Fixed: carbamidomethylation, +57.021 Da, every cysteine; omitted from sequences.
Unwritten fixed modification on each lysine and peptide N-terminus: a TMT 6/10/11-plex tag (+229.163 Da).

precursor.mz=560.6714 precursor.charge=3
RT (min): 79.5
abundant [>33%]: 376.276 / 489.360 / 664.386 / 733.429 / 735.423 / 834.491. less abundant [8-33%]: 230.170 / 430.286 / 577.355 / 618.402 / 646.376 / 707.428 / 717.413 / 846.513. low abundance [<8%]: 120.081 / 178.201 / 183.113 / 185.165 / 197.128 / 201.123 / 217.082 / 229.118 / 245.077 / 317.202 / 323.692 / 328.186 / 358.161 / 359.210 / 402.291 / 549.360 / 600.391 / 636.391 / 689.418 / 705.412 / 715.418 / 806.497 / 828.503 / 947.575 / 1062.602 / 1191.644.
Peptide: SIFSAVLDELK
P(correct): 0.99
Modifications: only the fixed ones; Formula: C72[13C]8H132N14[15N]2O22; Share of listed intensity explained: 96%; Cleavages seen: 10 of 10; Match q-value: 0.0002; Measured neutral mass: 1678.992 Da; Stretches of unproven order: none
Fragment assignments:
ion	m/z
y_1 +K	376.28
y_2 +L	489.36
y_3 +E	618.40
y_4 +D	733.43
y_5 +L	846.51
b_1 +S	317.20
b_2 +I	430.29
b_3 +F	577.36
b_4 +S	664.39
b_5 +A	735.42
b_6 +V	834.49
b_7 +L	947.58
b_8 +D	1062.60
b_9 +E	1191.64
y_3-H2O	600.39
y_4-H2O	715.42
y_5-H2O	828.50
b_4-H2O	646.38
b_5-H2O	717.41
a_2	402.29
a_3	549.36
a_4	636.39
a_5	707.43
a_6	806.50
LD-CO internal	201.12
DE-CO internal	217.08
LD internal	229.12
DE internal	245.08
VLD internal	328.19
LDE internal	358.16
imm. F	120.08
whole tag	230.17

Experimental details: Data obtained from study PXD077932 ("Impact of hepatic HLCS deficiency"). The origin of the sample is Mus musculus. The sample: run type: fraction series; material: liver; genotype: Hlcs floxed; time: 24 h fasted; tmt mix: eGFP-injected control and iCre-injected Hlcs liver knockout; fraction: 12. The protease used was trypsin. Data were collected with HCD fragmentation on Orbitrap Fusion Lumos.